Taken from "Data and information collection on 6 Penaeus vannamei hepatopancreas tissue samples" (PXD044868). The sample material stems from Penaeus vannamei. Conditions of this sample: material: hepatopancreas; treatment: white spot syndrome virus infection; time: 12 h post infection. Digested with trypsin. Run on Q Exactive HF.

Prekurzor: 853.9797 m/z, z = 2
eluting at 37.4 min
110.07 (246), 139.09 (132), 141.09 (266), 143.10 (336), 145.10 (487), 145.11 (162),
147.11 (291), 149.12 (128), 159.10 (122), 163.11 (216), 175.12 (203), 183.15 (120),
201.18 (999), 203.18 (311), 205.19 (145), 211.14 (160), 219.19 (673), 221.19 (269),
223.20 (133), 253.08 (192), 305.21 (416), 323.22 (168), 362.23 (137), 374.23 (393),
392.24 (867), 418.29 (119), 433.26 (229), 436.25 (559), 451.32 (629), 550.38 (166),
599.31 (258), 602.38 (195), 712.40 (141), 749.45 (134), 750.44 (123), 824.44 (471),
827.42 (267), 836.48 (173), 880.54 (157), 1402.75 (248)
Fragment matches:
- 451.32: y1
- 436.25: b1
- 305.21: cleaved tag
- 827.42: b4
- 599.31: b2
- 550.38: y2
- 880.54: y6
- 712.40: b3
Proposed sequence: (itraq8)-MYLDGSSVVK(itraq8)
ID confidence: 0.99
Lower-ranked matches: none in contention
Modifications: an iTRAQ 8-plex tag on the N-terminus and an iTRAQ 8-plex tag on K10; Molecular formula: C62[13C]14H127N17[15N]2O22S; Calculated monoisotopic mass: 1705.9534 Da; Cleavages seen: 6 of 9; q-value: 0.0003; Precursor neutral mass: 1705.945 Da